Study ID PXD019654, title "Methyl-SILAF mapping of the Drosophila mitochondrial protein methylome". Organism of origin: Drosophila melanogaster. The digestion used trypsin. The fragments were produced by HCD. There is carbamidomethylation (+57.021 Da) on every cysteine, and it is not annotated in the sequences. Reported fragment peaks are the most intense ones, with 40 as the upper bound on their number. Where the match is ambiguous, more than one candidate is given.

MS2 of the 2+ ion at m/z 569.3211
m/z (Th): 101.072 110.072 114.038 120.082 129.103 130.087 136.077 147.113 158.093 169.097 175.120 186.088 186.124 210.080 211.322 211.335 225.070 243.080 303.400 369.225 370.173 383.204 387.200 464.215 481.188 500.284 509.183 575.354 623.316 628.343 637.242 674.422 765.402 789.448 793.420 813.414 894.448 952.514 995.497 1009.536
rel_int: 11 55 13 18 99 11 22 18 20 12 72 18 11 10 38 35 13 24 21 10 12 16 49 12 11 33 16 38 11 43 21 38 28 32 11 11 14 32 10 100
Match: KGYDVTVISR
Posterior probability: 0.99
Modifications: none
Formula: C50H84N14O16
Precursor mass error: +7.6 ppm
Matched intensity: 36%
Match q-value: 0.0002
Measured neutral mass: 1136.628 Da
Labelled peaks: Imm-Y = 136.077; y1-17 = 158.093; b2-17 = 169.097; y1 = 175.120; b2 = 186.124; b4 = 464.215; y5 = 575.354; y6 = 674.422; y7 = 789.448; y8 = 952.514; y9 = 1009.536